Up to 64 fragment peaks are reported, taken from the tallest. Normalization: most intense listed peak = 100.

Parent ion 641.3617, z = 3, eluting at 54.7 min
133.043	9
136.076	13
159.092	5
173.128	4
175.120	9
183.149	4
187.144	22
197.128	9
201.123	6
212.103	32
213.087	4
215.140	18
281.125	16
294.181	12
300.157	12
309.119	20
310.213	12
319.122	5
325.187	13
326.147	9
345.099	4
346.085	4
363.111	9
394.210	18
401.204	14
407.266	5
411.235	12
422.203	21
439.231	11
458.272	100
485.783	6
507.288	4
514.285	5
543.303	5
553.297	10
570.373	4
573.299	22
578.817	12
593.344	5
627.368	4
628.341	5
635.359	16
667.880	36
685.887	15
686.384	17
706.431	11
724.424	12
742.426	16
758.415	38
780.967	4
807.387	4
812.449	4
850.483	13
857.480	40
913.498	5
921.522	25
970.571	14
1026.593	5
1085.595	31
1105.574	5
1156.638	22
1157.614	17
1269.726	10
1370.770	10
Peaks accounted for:
y1	175.120
y4	458.272
y5	573.299
y6	758.415
y7	857.480
y8	970.571
y8++	485.783
y9	1085.595
y9++	543.303
y10	1156.638
y10++	578.817
y11	1269.726
y11++	635.359
y12	1370.770
y12++	685.887
y13++	742.426
b3	212.103
b4	326.147
b5	439.231
b4-NH3	309.119
b5-NH3	422.203
a5	411.235
internal IT-CO	187.144
internal PV	197.128
internal DP	213.087
internal IT	215.140
internal LAD	300.157
internal PNI	325.187
internal TLAD	401.204
y12++ isotope	686.384
Rank 1: GGPNIITLADIVK(+57.02)DPVSR, probability 90%
PTMs: carbamidomethylation on K13 | Molecular formula: C84H144N24O27 | Monoisotopic mass: 1921.0633 Da | Mass error: -0.0 ppm | Intensity explained: 66% | Bond coverage: 13 of 17 | Order not shown by the fragments: G1-P3, P15-S17

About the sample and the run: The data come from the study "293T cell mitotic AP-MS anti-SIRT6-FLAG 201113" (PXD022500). The analysed material came from Homo sapiens. Recorded for this sample: strain: HEK293T; material: cells; treatment: paclitaxel (mitotic arrest); time: mitosis; medium: DMEM with 10% fetal bovine serum; extract: anti-FLAG immunoprecipitation, in-gel digest. Protease for the digest: trypsin. The spectra come from Q Exactive HF, and fragmentation was by HCD.